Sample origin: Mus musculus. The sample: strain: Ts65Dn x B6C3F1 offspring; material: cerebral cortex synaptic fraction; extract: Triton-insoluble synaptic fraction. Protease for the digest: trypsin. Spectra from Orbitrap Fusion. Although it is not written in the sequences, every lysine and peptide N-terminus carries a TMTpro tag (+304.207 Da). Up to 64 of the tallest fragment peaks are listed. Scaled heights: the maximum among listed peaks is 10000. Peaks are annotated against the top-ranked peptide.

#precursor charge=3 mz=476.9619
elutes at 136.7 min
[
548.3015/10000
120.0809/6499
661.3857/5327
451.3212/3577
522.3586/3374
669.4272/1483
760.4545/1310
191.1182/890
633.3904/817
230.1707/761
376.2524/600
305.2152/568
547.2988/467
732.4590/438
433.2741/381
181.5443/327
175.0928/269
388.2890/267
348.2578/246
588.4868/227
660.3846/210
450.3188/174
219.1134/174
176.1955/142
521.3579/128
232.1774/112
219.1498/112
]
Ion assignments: b3 (548.3015), imm F (120.0809), b4 (661.3857), y1 (451.3212), y2 (522.3586), y3 (669.4272), b5 (760.4545), internal FA-CO (191.1182), a4 (633.3904), b1 (376.2524), intact tag (305.2152), a5 (732.4590), b2 (433.2741), a1 (348.2578), internal FA (219.1134)
Best candidate: AGDLVFAK
P(correct): 99%
Other contenders: none close
Modifications: only the fixed ones
Mass error: +0.4 ppm
Protein's organism: Mus musculus
Residues the ladder does not order: none